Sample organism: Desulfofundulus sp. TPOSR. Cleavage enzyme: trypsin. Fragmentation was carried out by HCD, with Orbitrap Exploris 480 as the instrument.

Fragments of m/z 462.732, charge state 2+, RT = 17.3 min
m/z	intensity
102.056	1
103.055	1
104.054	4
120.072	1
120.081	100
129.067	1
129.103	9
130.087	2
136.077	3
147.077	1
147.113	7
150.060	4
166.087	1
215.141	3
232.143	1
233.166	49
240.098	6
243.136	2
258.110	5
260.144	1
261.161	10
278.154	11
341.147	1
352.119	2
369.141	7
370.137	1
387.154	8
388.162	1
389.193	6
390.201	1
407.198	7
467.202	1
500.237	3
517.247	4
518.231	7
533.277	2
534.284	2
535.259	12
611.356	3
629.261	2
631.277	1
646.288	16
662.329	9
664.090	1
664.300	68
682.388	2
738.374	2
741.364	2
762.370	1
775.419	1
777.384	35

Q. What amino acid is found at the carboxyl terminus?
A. K = lysine.

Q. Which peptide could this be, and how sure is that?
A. FLEQEMK
Confidence: 99%

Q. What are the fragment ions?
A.
- Imm-F, 120.08
- y5, 664.30
- a2, 233.17
- y6, 777.38
- y5-H2O, 646.29
- y4, 535.26
- y2, 278.15
- b2, 261.16
- y1-H2O, 129.10
- internal EQE, 387.15
- y3, 407.20
- y4-NH3, 518.23
- y1, 147.11
- internal EQE-H2O, 369.14
- internal EQ-H2O, 240.10
- y6²⁺, 389.19
- internal EQ, 258.11
- y4-H2O, 517.25
- Imm-M, 104.05
- internal LEQE, 500.24
- internal LE-CO, 215.14
- internal LE, 243.14
- y1-NH3, 130.09
- b3, 390.20
- Imm-E, 102.06
- y2-H2O, 260.14

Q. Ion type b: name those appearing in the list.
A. b2 and b3.

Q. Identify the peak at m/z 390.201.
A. Peak at m/z 390.201, assigned b3: the first 3 residues (FLE), charge 1+.

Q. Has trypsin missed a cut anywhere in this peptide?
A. None.

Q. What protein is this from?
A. Phosphoenolpyruvate-protein phosphotransferase (SAMN02745219_02478, A0A1M6J0X3, Desulfofundulus thermosubterraneus), residues 563 to 569.